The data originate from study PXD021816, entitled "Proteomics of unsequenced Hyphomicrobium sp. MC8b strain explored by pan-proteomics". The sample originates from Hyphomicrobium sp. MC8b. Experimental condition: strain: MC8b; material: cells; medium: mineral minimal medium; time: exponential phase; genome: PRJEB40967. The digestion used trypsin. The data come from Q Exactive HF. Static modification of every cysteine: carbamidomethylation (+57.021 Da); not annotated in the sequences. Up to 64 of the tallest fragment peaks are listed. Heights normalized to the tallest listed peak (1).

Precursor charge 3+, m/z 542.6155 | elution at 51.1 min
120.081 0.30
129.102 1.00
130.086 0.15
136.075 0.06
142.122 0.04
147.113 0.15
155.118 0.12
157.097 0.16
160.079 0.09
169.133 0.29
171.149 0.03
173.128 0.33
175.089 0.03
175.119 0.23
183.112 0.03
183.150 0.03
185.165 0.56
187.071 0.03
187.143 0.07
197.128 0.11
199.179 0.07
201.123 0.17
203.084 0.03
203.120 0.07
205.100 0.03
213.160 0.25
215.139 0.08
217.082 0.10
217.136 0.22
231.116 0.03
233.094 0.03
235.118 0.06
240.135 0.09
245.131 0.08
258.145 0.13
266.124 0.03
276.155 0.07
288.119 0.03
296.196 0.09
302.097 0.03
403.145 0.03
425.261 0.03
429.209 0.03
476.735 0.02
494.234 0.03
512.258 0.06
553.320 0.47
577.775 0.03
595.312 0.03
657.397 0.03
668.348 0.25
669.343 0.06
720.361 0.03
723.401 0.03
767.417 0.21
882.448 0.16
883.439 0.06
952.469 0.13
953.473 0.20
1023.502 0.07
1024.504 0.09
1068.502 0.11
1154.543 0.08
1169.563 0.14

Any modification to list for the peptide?
Modifications to report: none.

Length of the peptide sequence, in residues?
It contains 15 residues.

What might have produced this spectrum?
1) VIIMTDADVDGAHIR (99%)

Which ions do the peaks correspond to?
a2 at 185.17; y5 at 553.32; b2 at 213.16; y6 at 668.35; y1 at 175.12; y7 at 767.42; y9 at 953.47; y8 at 882.45; y11 at 1169.56; y10 at 1068.50; internal-TDA at 288.12; internal-TDAD at 403.15; y3 at 425.26; internal-GAH at 266.12; internal-DAD at 302.10